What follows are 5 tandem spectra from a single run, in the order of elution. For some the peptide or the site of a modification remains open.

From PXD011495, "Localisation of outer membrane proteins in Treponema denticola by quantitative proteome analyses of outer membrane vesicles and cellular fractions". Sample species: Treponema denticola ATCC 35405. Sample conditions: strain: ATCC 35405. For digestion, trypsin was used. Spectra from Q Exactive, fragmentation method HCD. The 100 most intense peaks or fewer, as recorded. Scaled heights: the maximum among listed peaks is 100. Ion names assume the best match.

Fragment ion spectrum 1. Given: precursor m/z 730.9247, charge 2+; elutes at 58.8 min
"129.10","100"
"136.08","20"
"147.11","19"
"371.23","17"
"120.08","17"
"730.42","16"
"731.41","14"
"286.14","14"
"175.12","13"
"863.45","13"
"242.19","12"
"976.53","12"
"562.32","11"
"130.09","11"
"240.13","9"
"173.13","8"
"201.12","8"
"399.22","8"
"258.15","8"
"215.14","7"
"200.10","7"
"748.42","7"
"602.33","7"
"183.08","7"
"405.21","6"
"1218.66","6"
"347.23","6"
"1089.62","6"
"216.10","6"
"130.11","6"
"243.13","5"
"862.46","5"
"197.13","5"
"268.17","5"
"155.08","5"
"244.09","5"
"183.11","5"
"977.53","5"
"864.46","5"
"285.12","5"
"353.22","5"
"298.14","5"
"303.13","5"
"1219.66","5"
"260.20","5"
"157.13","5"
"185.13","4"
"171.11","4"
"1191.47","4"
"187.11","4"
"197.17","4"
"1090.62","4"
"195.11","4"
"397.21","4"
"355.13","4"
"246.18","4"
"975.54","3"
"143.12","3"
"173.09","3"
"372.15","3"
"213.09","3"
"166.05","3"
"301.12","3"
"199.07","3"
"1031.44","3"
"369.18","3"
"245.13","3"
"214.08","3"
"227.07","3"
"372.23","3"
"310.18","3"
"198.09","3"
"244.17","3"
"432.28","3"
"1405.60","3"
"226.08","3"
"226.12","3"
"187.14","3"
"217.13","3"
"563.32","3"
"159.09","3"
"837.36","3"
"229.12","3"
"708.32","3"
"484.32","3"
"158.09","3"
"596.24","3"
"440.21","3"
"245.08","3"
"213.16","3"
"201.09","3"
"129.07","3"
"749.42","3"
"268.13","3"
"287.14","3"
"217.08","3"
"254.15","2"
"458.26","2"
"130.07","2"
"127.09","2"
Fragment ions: 147.11 (y1 +K), 260.20 (y2 +L), 347.23 (y3 +S), 562.32 (y5 +SQ), 748.42 (y7 +SV), 863.45 (y8 +D), 976.53 (y9 +I), 1089.62 (y10 +I), 1218.66 (y11 +E), 242.19 (b2 +IK), 371.23 (b3 +E), 484.32 (b4 +I), 129.10 (y1-H2O), 130.09 (y1-NH3), 458.26 (y4-NH3), 353.22 (b3-H2O), 730.42 (parent 2+), 285.12 (internal SQS-H2O), 303.13 (internal SQS), 130.11 (y1-H2O isotope), 372.23 (b3 isotope), 563.32 (y5 isotope), 749.42 (y7 isotope), 864.46 (y8 isotope), 977.53 (y9 isotope), 1090.62 (y10 isotope), 1219.66 (y11 isotope)
Leading candidate: IKEIIDSVSQSLK with an M+1 precursor
Conf.: 99%

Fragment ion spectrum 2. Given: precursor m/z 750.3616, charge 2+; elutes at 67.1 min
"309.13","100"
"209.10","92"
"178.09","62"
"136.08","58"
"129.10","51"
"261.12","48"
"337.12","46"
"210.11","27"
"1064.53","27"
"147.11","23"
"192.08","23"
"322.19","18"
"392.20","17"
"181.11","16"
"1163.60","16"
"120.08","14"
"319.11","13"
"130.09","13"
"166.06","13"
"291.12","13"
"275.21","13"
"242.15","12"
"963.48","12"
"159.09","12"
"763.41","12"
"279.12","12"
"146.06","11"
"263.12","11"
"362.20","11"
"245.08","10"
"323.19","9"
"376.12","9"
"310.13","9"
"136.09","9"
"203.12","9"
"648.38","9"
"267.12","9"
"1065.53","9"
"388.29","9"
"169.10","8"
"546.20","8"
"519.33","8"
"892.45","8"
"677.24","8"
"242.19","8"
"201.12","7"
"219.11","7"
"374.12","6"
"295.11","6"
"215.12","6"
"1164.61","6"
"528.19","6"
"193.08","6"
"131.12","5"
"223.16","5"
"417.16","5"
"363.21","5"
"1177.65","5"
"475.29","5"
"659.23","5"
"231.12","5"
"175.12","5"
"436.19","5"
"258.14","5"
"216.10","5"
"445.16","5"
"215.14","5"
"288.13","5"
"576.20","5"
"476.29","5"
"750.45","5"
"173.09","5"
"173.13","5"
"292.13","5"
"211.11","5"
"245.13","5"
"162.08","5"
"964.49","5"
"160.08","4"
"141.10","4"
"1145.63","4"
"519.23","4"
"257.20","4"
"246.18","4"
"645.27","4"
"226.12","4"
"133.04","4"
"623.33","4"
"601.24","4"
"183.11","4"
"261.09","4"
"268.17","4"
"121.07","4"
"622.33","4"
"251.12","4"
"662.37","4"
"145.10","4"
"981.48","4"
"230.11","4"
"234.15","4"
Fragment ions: 147.11 (y1 +K), 275.21 (y2 +K), 388.29 (y3 +L), 519.33 (y4 +M), 648.38 (y5 +E), 763.41 (y6 +D), 892.45 (y7 +E), 963.48 (y8 +A), 1064.53 (y9 +T), 1163.60 (y10 +V), 337.12 (b2 +[Acetyl]-YM), 436.19 (b3 +V), 129.10 (y1-H2O), 130.09 (y1-NH3), 257.20 (y2-H2O), 319.11 (b2-H2O), 519.23 (b4-H2O), 178.09 (a1), 309.13 (a2), 374.12 (internal EDE), 376.12 (internal DEM), 417.16 (internal TAED), 445.16 (internal AEDE), 136.08 (immonium Y), 310.13 (a2 isotope), 964.49 (y8 isotope), 1065.53 (y9 isotope), 1164.61 (y10 isotope)
Leading candidate: [Acetyl]-YMVTAEDEMLKK
Conf.: 80%
Competing matches: none of these - 20%

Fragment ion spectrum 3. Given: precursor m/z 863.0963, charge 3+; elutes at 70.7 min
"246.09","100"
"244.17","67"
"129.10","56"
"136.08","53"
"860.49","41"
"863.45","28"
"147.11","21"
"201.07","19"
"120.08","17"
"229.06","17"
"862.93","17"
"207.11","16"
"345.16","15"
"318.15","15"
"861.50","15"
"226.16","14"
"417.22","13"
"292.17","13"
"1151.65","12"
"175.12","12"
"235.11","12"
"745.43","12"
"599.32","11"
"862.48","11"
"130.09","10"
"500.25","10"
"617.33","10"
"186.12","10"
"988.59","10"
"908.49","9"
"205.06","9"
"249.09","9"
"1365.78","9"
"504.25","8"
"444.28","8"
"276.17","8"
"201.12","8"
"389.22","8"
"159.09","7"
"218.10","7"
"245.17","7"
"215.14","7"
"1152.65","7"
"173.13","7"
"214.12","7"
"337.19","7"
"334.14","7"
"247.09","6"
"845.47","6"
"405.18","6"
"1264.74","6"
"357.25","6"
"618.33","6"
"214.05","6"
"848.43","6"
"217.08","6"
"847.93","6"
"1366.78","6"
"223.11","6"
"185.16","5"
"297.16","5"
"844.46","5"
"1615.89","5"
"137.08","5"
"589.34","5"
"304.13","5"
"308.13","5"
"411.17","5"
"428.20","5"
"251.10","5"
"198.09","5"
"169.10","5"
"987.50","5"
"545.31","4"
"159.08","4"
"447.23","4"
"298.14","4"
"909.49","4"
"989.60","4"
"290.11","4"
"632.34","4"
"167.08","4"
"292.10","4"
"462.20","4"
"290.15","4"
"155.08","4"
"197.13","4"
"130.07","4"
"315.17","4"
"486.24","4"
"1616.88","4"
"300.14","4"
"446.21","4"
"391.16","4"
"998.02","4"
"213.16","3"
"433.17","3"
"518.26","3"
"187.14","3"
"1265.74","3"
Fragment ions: 147.11 (y1 +K), 244.17 (y2 +P), 357.25 (y3 +L), 444.28 (y4 +S), 860.49 (y8), 988.59 (y9 +K), 1151.65 (y10 +Y), 1264.74 (y11 +I), 1365.78 (y12 +T), 1615.89 (y14 +SY), 246.09 (b2 +MN), 345.16 (b3 +V), 446.21 (b4 +T), 129.10 (y1-H2O), 130.09 (y1-NH3), 226.16 (y2-H2O), 745.43 (y7-H2O), 229.06 (b2-NH3), 428.20 (b4-H2O), 218.10 (a2), 155.08 (internal PG), 159.08 (internal AS), 173.13 (internal VT-CO), 186.12 (internal NV-CO), 187.14 (internal TI-CO), 197.13 (internal TI-H2O), 201.12 (internal VT), 205.06 (internal M[Oxidation]G), 207.11 (internal YA-CO), 214.12 (internal NV), 215.14 (internal TI), 223.11 (internal SY-CO), 235.11 (internal YA), 249.09 (internal TM[Oxidation]), 251.10 (internal SY), 290.11 (internal GSY-H2O), 292.10 (internal M[Oxidation]GS), 292.17 (internal YK), 297.16 (internal NVT-H2O), 308.13 (internal GSY), 315.17 (internal NVT), 318.15 (internal PGY), 389.22 (internal YKP), 417.22 (internal PGYV), 462.20 (internal NVTM[Oxidation]), 504.25 (internal PGYVS), 617.33 (internal PGYVSL), 136.08 (immonium Y), 137.08 (immonium Y isotope), 245.17 (y2 isotope), 618.33 (internal PGYVSL isotope), 861.50 (y8 isotope), 989.60 (y9 isotope), 1152.65 (y10 isotope), 1265.74 (y11 isotope), 1366.78 (y12 isotope), 1616.88 (y14 isotope)
Leading candidate: MNVTM[Oxidation]GSYASYTIYKPGYVSLPK with an M+1 precursor
Conf.: 99%

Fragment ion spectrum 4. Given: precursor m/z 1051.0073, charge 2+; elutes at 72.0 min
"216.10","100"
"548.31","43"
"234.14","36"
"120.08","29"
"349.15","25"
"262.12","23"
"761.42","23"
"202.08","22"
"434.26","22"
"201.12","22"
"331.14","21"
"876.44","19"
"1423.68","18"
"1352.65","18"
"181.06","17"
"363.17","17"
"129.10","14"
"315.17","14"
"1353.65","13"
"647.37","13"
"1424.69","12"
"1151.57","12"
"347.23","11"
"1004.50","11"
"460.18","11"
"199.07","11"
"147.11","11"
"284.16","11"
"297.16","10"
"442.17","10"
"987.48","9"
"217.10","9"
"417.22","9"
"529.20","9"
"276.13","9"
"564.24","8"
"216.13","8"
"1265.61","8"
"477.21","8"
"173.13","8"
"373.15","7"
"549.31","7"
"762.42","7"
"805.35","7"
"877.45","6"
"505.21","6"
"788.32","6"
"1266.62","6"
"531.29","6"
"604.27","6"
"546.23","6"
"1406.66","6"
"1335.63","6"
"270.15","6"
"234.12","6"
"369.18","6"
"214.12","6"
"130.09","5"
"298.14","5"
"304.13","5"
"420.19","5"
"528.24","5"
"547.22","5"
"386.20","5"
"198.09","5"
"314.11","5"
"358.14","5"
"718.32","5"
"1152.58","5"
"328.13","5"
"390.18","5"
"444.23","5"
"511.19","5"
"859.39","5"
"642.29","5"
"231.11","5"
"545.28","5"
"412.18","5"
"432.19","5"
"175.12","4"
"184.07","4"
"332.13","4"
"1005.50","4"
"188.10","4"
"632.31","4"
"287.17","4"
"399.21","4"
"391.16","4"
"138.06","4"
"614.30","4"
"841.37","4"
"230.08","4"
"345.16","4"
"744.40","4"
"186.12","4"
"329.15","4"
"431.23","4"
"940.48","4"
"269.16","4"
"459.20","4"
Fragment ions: 147.11 (y1 +K), 234.14 (y2 +S), 347.23 (y3 +L), 434.26 (y4 +S), 548.31 (y5 +N), 647.37 (y6 +V), 761.42 (y7 +N), 876.44 (y8 +D), 1004.50 (y9 +Q), 1151.57 (y10 +F), 1265.61 (y11 +N), 1352.65 (y12 +S), 1423.68 (y13 +A), 216.10 (b2 +SQ), 363.17 (b3 +F), 477.21 (b4 +N), 564.24 (b5 +S), 129.10 (y1-H2O), 130.09 (y1-NH3), 216.13 (y2-H2O), 744.40 (y7-NH3), 987.48 (y9-NH3), 1335.63 (y12-NH3), 1406.66 (y13-NH3), 198.09 (b2-H2O), 199.07 (b2-NH3), 345.16 (b3-H2O), 459.20 (b4-H2O), 460.18 (b4-NH3), 546.23 (b5-H2O), 547.22 (b5-NH3), 188.10 (a2), 173.13 (internal SL-CO), 184.07 (internal NS-H2O), 186.12 (internal NV-CO), 201.12 (internal SL), 202.08 (internal NS), 214.12 (internal NV), 230.08 (internal DN), 234.12 (internal FN-CO), 262.12 (internal FN), 276.13 (internal QF), 297.16 (internal NSL-H2O), 315.17 (internal NSL), 329.15 (internal DNV), 331.14 (internal FNS-H2O), 349.15 (internal FNS), 358.14 (internal QDN), 386.20 (internal NSLA), 390.18 (internal QFN), 391.16 (internal FQD), 420.19 (internal ASNF), 505.21 (internal NFQD), 120.08 (immonium F), 217.10 (b2 isotope), 549.31 (y5 isotope), 762.42 (y7 isotope), 877.45 (y8 isotope), 1005.50 (y9 isotope), 1152.58 (y10 isotope), 1266.62 (y11 isotope), 1353.65 (y12 isotope), 1424.69 (y13 isotope)
Leading candidate: SQFNSLASNFQDNVNSLSK with an M+1 precursor
Conf.: 99%

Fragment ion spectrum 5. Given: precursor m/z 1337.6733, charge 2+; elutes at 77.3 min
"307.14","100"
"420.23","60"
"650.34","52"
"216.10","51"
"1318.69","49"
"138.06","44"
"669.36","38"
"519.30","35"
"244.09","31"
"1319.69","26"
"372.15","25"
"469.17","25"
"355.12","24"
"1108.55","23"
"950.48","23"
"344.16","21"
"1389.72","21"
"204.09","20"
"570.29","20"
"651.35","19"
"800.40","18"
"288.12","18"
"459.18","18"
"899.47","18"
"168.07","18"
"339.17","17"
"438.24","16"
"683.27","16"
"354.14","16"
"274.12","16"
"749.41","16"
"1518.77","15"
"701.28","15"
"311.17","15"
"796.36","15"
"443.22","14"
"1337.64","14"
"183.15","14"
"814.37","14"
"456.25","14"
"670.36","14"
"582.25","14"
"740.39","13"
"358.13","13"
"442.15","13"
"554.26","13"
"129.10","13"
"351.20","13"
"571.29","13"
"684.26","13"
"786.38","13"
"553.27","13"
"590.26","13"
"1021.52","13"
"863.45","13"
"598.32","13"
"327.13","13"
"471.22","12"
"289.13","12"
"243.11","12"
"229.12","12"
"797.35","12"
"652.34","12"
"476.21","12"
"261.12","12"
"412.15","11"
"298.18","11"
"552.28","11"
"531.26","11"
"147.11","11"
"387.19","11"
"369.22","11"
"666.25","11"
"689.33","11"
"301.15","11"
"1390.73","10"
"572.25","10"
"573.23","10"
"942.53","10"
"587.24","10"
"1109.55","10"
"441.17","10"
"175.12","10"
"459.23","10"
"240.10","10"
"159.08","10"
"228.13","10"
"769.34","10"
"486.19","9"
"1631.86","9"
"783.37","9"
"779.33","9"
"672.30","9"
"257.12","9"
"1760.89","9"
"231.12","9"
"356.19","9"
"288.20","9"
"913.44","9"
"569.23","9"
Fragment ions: 147.11 (y1 +K), 307.14 (y2 +C[Carbamidomethyl]), 420.23 (y3 +I), 519.30 (y4 +V), 650.34 (y5 +M), 749.41 (y6 +V), 863.45 (y7 +N), 950.48 (y8 +S), 1021.52 (y9 +A), 1108.55 (y10 +S), 1318.69 (y12 +PI), 1389.72 (y13 +A), 1518.77 (y14 +E), 1631.86 (y15 +I), 1760.89 (y16 +E), 216.10 (b2 +SQ), 344.16 (b3 +Q), 459.18 (b4 +D), 587.24 (b5 +Q), 701.28 (b7 +GG), 814.37 (b8 +I), 913.44 (b9 +V), 129.10 (y1-H2O), 289.13 (y2-H2O), 327.13 (b3-NH3), 441.17 (b4-H2O), 569.23 (b5-H2O), 683.27 (b7-H2O), 684.26 (b7-NH3), 796.36 (b8-H2O), 797.35 (b8-NH3), 786.38 (a8), 159.08 (internal SA), 228.13 (internal GGI), 229.12 (internal VE), 231.12 (internal VM), 243.11 (internal QGG), 244.09 (internal QD), 257.12 (internal QQ), 274.12 (internal IC[Carbamidomethyl]), 298.18 (internal PIS), 301.15 (internal SNV), 356.19 (internal QGGI), 358.13 (internal DQGG), 369.22 (internal APIS), 372.15 (internal QQD), 456.25 (internal PISAS), 570.29 (internal PISASN), 1109.55 (y10 isotope), 1319.69 (y12 isotope), 1390.73 (y13 isotope)
Leading candidate: SQQDQGGIVEIEAPISASNVMVIC[Carbamidomethyl]K with an M+1 precursor
Conf.: 99%